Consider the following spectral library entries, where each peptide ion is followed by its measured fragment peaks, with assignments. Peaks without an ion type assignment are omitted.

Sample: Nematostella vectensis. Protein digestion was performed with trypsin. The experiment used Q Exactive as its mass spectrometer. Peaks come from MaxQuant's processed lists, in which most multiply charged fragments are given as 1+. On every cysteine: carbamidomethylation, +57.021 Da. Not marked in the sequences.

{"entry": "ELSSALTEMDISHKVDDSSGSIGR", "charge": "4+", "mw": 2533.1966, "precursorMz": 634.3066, "mz_values": [175.1191,215.1390,225.1232,228.0979,243.1332,246.1077,312.1555,381.1767,489.2776,663.3425,778.3666,893.3922,992.4623,1023.9899,1120.5591,1257.6157,1344.6519,1457.7399,1572.7581,1703.7990,1814.8242,1832.8398,1933.8899,2028.9633,2046.9731,2099.9973,2118.0205], "intensity_values": [83,356,83,129,62,69,100,100,117,158,146,166,187,76,172,161,242,164,285,499,148,388,999,67,129,55,123], "label": ["y1","a2","b2-H2O","int(SSA-H2O)","b2","int(SSA)","b3-H2O","y8-NH3^2+","y5","y7","y8","y9","y10","y19^2+","y11","y12","y13","y14","y15","y16","y17-H2O","y17","y18","y19-H2O","y19","y20-H2O","y20"]}
Confidence: 99%

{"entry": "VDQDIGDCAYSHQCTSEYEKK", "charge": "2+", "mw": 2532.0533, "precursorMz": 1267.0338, "mz_values": [215.1015,244.0928,275.2072,293.1130,343.1595,357.1770,359.1187,386.2398,404.2477,440.1731,458.1883,543.2745,567.3145,571.2684,696.3531,743.3080,783.3953,884.4280,974.3845,1044.4608,1087.4368,1151.4855,1155.4926,1172.5223,1258.0172,1309.5598,1343.5302,1361.5389,1396.6151,1489.5861,1559.6570,1630.7052,1773.7035,1790.7319,1948.7234,1962.7841,2075.8748,2318.9573,2433.9780,2533.0493], "intensity_values": [37,106,129,18,43,12,108,41,32,12,206,35,95,43,18,35,52,42,16,120,13,57,37,81,43,51,28,42,187,62,92,34,12,223,22,120,210,104,28,999], "label": ["b2","int(DQ)","y2","int(EY)","b3","int(QDI)","int(DQD)","y3-H2O","y3","b4-H2O","b4","a5","y4","b5","y5","b7","y6","y7","b9","y8","y18-NH3^2+","y19-NH3^2+","y9-NH3","y9","precursor-H2O^2+","y10","b12-H2O","b12","y11","b13","y12","y13","y14-NH3","y14","b17-H2O","y16","y17","y19","y20","precursor"]}
Confidence: 99%

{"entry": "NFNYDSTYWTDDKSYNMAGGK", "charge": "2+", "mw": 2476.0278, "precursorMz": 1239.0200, "mz_values": [204.1339,234.1236,245.0904,250.1171,261.1561,262.1186,278.1134,332.1928,359.1330,376.1602,393.1394,463.2329,511.2254,539.2261,577.2757,637.2214,654.2454,740.3356,809.3398,824.3219,827.3715,842.3220,912.3854,955.4675,969.8998,987.3747,988.3693,1005.3889,1070.4958,1185.5087,1191.4634,1230.0078,1269.5198,1286.5656,1455.6007,1472.6466,1635.7090,1736.7550,1823.7858,1938.8451,2101.8508,2215.9021,2362.9575,2477.0381], "intensity_values": [110,259,78,69,337,578,113,255,96,256,119,168,47,130,184,73,128,177,44,28,390,49,91,283,28,51,75,79,267,148,47,161,28,549,95,756,339,98,233,104,124,233,42,999], "label": ["y2","a2","b2-NH3","int(NY-CO)","y3","b2","int(NY)","y4","b3-NH3","b3","int(NYD)","y5","a4","b4","y6","b5-NH3","b5","y7","y14-H2O^2+","b7-H2O","y8","b7","y16^2+","y9","y17^2+","b8-H2O","b8-NH3","b8","y10","y11","b9","precursor-H2O^2+","y12-NH3","y12","y13-NH3","y13","y14","y15","y16","y17","y18","y19","y20","precursor"]}
Confidence: 99%

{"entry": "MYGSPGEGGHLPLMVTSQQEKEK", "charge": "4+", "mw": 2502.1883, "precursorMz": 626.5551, "mz_values": [193.0972,201.1233,221.0923,267.1161,295.1108,352.1300,489.2418,535.2267,661.3555,858.4451,876.4440,975.4898,977.4884,1076.5413,1076.5574,1207.5895,1417.7372,1649.8376,1781.9117,1967.9780,2065.0366,2152.0762,2209.0818], "intensity_values": [30,36,46,416,70,33,156,37,59,86,114,55,184,41,58,29,246,76,91,128,999,70,72], "label": ["int(YG-CO)","int(VT)","int(YG)","a2","b2","b3","y8^2+","int(PGEGGH)","y5","y7-H2O","y7","y18-H2O^2+","y8","y20^2+","y9","y10","y12","y14-H2O","y16","y18","y19","y20","y21"]}
Confidence: 99%